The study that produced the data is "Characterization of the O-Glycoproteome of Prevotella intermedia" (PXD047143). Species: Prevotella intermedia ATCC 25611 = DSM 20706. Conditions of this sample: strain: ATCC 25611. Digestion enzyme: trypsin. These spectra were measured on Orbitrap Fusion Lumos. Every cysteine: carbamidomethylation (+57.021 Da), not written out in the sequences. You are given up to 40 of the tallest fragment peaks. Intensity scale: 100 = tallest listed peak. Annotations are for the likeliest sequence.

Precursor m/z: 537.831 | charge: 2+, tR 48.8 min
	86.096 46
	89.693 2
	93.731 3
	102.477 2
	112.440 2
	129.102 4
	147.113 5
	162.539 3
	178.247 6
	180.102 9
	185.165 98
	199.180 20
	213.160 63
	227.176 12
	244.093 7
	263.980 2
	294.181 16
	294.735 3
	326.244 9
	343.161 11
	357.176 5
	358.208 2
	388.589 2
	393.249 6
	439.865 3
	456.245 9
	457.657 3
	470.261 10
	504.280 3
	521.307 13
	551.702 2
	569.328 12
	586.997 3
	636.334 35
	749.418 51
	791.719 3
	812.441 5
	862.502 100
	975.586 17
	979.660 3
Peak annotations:
mz,ion
147.113,y1 +K
294.181,y2 +F
393.249,y3 +V
521.307,y4 +Q
636.334,y5 +D
749.418,y6 +I
862.502,y7 +L
975.586,y8 +L
213.160,b2 +VL
326.244,b3 +L
129.102,y1-H2O
504.280,y4-NH3
185.165,a2
199.180,internal LL-CO
227.176,internal LL
244.093,internal DQ
343.161,internal DQV
357.176,internal IDQ
456.245,internal IDQV
470.261,internal LIDQ
86.096,imm L/I
Top hit: VLLIDQVFK
Confidence: 0.99
Alternatives: none
Modified residues: none
Molecular formula: C52H87N11O13
Calculated mass: 1073.6485 Da
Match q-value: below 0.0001
Neutral mass: 1073.647 Da